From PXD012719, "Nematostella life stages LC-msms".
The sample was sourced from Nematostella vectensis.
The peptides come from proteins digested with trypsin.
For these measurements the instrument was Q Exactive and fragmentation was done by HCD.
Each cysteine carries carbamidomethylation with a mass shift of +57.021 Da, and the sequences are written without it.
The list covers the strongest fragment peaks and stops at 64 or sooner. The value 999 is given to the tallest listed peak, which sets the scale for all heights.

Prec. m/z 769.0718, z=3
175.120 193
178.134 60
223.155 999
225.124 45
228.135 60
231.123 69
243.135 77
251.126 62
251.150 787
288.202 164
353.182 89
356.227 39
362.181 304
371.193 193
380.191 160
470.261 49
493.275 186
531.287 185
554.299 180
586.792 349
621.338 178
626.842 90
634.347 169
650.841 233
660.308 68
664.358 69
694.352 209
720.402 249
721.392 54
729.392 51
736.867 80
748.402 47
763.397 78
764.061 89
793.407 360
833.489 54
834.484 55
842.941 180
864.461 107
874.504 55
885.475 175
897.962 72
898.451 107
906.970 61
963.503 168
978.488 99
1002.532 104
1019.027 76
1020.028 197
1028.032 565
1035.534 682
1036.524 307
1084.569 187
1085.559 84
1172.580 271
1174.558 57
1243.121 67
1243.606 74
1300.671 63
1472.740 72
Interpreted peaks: y1 +R at 175.120, y4 +LNE at 531.287, y5 +Y at 694.352, y6 +V at 793.407, y7 +A at 864.461, y8 +N at 978.488, y9 +G at 1035.534, y10 +H at 1172.580, y10 2+ at 586.792, y11 +K at 1300.671, y11 2+ at 650.841, y13 +GD at 1472.740, y13 2+ at 736.867, y15 2+ +VI at 842.941, y16 2+ +Q at 906.970, y17 2+ +I at 963.503, y18 2+ +E at 1028.032, y19 2+ +I at 1084.569, b2 +HI at 251.150, b3 +E at 380.191, b4 +I at 493.275, b5 +Q at 621.338, b6 +V at 720.402, b7 +I at 833.489, b12 2+ at 664.358, y16-H2O 2+ at 897.962, y16-NH3 2+ at 898.451, y18-H2O 2+ at 1019.027, b3-H2O at 362.181, b11-H2O 2+ at 626.842, a2 at 223.155, precursor-NH3 3+ at 763.397, IE-H2O internal at 225.124, QV internal at 228.135, IE internal at 243.135, EIQ-H2O internal at 353.182, EIQ internal at 371.193, EIQV internal at 470.261
Match: HIEIQVIGDKHGNAVYLNER, probability 99%
Formula: C101H161N31O31; Calculated monoisotopic mass: 2304.1975 Da; Error: -1.7 ppm; Matched intensity: 78%; Bonds covered: 16 of 19; Order not fixed by the main ion series: G8-D9, L17-E19